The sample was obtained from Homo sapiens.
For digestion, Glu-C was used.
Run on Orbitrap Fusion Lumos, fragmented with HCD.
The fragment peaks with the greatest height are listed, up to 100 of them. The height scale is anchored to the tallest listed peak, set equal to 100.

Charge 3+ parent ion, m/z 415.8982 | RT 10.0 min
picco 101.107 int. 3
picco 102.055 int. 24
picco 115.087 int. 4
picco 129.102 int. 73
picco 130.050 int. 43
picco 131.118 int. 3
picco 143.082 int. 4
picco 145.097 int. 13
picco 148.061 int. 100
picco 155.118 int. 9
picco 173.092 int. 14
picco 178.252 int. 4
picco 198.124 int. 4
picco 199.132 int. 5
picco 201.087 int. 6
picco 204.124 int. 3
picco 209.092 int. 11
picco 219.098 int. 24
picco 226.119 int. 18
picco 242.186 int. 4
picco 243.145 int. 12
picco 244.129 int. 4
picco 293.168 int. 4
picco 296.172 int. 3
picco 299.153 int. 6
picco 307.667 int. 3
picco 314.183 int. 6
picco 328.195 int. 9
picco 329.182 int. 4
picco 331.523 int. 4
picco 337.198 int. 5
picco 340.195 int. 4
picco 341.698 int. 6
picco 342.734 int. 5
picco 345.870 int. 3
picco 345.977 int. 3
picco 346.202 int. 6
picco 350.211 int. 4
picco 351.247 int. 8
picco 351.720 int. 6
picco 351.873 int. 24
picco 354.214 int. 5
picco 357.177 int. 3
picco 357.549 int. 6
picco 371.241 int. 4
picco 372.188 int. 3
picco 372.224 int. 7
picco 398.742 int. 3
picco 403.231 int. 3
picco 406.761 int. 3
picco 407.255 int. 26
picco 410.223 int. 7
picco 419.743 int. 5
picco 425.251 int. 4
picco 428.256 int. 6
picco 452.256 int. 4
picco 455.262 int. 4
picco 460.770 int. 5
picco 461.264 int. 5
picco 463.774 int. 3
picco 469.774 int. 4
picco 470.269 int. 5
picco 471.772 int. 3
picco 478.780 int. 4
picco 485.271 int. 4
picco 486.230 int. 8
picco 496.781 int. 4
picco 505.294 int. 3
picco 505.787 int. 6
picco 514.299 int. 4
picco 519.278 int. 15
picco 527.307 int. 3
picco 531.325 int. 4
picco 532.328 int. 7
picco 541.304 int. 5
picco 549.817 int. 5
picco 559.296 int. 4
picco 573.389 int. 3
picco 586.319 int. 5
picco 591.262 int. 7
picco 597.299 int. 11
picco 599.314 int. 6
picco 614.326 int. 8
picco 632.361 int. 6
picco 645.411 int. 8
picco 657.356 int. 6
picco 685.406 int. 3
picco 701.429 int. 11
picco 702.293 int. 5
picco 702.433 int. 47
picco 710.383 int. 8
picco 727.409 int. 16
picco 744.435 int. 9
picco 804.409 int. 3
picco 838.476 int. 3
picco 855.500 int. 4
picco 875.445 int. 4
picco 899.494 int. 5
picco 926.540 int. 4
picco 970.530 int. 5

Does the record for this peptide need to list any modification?
No, none.

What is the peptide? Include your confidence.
{"KNKAGDIKTAAE": "confident, 99%"}

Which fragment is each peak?
148.061  y1
219.098  y2
519.278  y5
632.361  y6
804.409  y8
875.445  y9
559.296  y11 2+
243.145  b2
371.241  b3
614.326  b6
307.667  b6 2+
727.409  b7
855.500  b8
428.256  b8 2+
478.780  b9 2+
514.299  b10 2+
549.817  b11 2+
130.050  y1-H2O
201.087  y2-H2O
226.119  b2-NH3
354.214  b3-NH3
425.251  b4-NH3
597.299  b6-NH3
299.153  b6-NH3 2+
710.383  b7-NH3
838.476  b8-NH3
419.743  b8-NH3 2+
469.774  b9-H2O 2+
470.269  b9-NH3 2+
505.294  b10-H2O 2+
505.787  b10-NH3 2+
541.304  b11-NH3 2+
101.107  a1
410.223  precursor-NH3 3+
115.087  int(AA-CO)
143.082  int(AA)
145.097  int(TA-CO)
173.092  int(TA)
242.186  int(IK)
244.129  int(TAA)
314.183  int(NKA)
357.177  int(AGDI)
372.188  int(KAGD)
372.224  int(KTAA)
102.055  imm(E)

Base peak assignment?
Assignment for m/z 148.061: y1, i.e. the last residue (E), charge 1+.